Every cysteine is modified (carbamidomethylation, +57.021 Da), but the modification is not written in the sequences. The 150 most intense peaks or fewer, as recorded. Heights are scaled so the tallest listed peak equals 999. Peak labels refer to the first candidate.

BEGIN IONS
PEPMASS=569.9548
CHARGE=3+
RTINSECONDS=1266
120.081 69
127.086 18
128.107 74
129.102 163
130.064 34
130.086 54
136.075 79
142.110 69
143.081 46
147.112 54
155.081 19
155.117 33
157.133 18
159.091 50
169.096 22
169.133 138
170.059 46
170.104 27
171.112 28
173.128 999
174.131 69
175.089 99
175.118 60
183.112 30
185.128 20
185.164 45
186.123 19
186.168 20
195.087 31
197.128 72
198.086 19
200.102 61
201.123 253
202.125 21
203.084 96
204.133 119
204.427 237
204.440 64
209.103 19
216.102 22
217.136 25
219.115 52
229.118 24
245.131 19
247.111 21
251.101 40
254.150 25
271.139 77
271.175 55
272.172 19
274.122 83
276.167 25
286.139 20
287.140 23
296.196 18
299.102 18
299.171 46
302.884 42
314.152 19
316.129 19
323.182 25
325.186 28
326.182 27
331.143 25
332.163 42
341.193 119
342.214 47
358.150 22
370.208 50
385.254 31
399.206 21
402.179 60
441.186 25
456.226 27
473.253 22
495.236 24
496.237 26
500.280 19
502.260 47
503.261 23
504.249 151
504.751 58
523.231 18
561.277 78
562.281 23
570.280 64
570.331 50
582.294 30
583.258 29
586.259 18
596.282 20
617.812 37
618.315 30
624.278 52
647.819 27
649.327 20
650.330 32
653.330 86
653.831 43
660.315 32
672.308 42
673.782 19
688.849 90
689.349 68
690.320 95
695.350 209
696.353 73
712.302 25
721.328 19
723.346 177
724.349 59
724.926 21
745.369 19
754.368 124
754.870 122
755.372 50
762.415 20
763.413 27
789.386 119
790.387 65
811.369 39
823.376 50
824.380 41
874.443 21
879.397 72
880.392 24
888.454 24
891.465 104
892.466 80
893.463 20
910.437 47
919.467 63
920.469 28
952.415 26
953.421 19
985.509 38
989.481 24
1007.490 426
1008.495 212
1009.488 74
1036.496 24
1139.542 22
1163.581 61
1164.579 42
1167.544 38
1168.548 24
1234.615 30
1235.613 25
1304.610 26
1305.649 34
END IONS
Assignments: none
Best candidate: unidentified
Measured neutral mass: 1706.843 Da

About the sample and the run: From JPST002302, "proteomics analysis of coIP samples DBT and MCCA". The sample analysed here came from Mus musculus. Proteolytic enzyme: trypsin. MS2 spectra: HCD, acquired on Q Exactive.